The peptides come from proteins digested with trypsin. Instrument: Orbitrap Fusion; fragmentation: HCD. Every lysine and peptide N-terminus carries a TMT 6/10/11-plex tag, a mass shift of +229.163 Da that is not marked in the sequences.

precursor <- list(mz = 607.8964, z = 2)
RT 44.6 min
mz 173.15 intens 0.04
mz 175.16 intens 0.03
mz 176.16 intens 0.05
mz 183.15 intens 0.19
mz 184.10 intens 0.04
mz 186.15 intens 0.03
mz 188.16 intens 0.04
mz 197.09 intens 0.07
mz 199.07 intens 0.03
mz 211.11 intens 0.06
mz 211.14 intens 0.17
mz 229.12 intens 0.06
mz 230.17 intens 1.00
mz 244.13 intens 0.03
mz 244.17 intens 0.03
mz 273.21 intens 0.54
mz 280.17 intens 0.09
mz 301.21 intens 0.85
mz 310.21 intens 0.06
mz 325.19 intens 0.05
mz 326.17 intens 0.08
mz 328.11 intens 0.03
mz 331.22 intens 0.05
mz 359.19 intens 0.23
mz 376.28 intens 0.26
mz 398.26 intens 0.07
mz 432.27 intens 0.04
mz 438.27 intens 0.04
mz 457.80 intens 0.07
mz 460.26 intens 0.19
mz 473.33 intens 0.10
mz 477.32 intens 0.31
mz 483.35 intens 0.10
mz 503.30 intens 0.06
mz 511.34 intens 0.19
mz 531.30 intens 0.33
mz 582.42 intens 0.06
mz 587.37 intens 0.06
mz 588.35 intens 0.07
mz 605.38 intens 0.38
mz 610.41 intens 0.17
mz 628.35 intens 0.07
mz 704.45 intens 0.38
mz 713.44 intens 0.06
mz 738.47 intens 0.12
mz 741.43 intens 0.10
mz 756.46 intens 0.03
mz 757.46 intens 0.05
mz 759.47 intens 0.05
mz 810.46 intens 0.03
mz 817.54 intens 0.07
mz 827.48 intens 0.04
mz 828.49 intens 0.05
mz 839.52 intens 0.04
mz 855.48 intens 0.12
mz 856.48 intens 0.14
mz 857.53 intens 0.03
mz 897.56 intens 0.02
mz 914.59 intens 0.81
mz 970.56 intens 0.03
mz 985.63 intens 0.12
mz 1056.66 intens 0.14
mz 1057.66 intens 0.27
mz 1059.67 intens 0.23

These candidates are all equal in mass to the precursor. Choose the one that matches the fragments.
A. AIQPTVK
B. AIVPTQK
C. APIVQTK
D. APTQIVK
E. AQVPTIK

C

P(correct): 99%
Marked peaks: 376.28 -> y1 +K, 477.32 -> y2 +T, 605.38 -> y3 +Q, 704.45 -> y4 +V, 817.54 -> y5 +I, 914.59 -> y6 +P, 457.80 -> y6^2, 301.21 -> b1 +A, 398.26 -> b2 +P, 511.34 -> b3 +I, 610.41 -> b4 +V, 738.47 -> b5 +Q, 839.52 -> b6 +T, 587.37 -> y3-18, 588.35 -> y3-17, 897.56 -> y6-17, 273.21 -> a1, 483.35 -> a3, 582.42 -> a4, 183.15 -> int(PI-28), 211.14 -> int(PI), 310.21 -> int(PIV), 438.27 -> int(PIVQ), 230.17 -> intact tag